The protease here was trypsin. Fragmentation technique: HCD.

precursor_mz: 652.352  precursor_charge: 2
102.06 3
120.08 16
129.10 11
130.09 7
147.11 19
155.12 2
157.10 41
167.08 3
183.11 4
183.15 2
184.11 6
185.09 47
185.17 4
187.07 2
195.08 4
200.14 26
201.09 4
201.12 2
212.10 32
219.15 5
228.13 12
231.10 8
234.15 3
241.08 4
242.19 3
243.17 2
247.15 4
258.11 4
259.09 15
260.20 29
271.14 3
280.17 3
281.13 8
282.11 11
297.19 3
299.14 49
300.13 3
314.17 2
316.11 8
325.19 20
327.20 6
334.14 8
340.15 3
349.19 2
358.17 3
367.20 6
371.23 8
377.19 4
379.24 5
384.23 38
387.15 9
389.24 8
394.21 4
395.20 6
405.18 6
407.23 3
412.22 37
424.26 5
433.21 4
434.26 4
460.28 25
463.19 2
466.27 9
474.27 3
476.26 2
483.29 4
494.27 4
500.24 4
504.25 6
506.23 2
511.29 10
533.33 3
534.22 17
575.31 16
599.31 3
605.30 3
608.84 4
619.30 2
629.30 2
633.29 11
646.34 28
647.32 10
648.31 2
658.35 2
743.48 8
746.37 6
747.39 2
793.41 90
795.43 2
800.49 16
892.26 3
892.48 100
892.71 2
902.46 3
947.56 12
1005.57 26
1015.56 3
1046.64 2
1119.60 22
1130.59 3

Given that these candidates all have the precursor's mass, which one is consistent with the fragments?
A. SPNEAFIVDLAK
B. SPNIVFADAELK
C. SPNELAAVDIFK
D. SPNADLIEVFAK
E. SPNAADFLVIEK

Candidate B, SPNIVFADAELK.

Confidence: confident, 99%
Peak identities: y1 147.11; y2 260.20; y3 389.24; y4 460.28; y5 575.31; y6 646.34; y7 793.41; y8 892.48; y9 1005.57; y10 1119.60; y11++ 608.84; b2 185.09; b3 299.14; b4 412.22; b5 511.29; y1-H2O 129.10; y1-NH3 130.09; y2-H2O 242.19; y2-NH3 243.17; y3-H2O 371.23; b2-H2O 167.08; b3-H2O 281.13; b3-NH3 282.11; b4-H2O 394.21; b4-NH3 395.20; b5-NH3 494.27; a2 157.10; a3 271.14; a4 384.23; a5 483.29; PN-CO internal 184.11; AD internal 187.07; NI-CO internal 200.14; AE internal 201.09; PN internal 212.10; VF-CO internal 219.15; NI internal 228.13; VF internal 247.15; ADA internal 258.11; AEL internal 314.17; DAE internal 316.11; PNI internal 325.19; NIV internal 327.20; FAD internal 334.14; ADAE internal 387.15; FADA internal 405.18; PNIV internal 424.26; VFAD internal 433.21; NIVF internal 474.27; immonium E 102.06; immonium F 120.08